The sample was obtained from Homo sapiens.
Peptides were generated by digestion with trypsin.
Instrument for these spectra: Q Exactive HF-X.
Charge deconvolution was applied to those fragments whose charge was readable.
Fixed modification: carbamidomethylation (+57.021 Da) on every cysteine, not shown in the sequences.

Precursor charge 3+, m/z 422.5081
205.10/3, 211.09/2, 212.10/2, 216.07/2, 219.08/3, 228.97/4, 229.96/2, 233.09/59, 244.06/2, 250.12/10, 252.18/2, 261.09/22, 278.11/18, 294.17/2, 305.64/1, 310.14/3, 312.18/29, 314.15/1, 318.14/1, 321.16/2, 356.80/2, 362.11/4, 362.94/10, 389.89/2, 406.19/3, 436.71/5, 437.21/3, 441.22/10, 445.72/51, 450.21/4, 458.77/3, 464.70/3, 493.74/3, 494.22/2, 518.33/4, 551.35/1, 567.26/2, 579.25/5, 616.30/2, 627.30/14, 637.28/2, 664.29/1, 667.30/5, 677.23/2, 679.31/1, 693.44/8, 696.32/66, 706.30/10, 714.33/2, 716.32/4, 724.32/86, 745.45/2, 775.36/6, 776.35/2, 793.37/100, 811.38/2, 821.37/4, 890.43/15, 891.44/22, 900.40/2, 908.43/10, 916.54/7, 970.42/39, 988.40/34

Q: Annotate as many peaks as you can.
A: 312.18 is y2 | 441.22 is y3 | 627.30 is y4 | 314.15 is y4++ | 988.40 is y7 | 278.11 is b2 | 294.17 is y2-H2O | 305.64 is y4-NH3++ | 696.32 is y5-H3PO4 | 793.37 is y6-H3PO4 | 890.43 is y7-H3PO4 | 445.72 is y7-H3PO4++ | 261.09 is b2-NH3 | 250.12 is a2 | 212.10 is internal-NP | 362.11 is internal-PPS(+79.97) | 677.23 is internal-PPS(+79.97)WE

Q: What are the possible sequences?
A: YNPPS(+79.97)WEHR
Certainty: 99%